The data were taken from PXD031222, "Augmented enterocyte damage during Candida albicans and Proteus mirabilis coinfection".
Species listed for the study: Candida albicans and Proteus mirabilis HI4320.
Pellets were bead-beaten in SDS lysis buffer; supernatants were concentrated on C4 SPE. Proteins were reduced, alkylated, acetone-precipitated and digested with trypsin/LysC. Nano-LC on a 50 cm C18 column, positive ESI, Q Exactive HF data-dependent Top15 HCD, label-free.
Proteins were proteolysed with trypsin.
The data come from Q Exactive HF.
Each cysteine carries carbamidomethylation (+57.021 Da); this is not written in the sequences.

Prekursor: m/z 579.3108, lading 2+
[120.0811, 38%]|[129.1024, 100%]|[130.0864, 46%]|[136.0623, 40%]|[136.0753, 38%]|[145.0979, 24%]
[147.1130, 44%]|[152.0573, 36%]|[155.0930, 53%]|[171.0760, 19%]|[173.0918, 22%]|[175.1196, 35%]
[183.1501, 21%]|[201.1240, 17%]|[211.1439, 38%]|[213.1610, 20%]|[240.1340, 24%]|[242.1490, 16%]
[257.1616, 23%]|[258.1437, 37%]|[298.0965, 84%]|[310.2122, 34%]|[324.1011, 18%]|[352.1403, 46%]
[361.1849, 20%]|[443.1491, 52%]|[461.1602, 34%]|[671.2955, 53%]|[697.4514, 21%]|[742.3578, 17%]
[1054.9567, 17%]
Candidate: HCYPLVLQK
P(correct): 0.98
Modified residues: only the fixed ones
Chemical formula: C53H84N14O13S
Species: Proteus mirabilis
Precursor neutral mass: 1156.607 Da
Assigned peaks:
y1-H2O: 129.1024
b2: 298.0965
b5: 671.2955
b3-H2O: 443.1491
y1-NH3: 130.0864
y1: 147.1130
Imm-Y: 136.0753
y2-NH3: 258.1437
int(PLV): 310.2122
b3: 461.1602
y2-H2O: 257.1616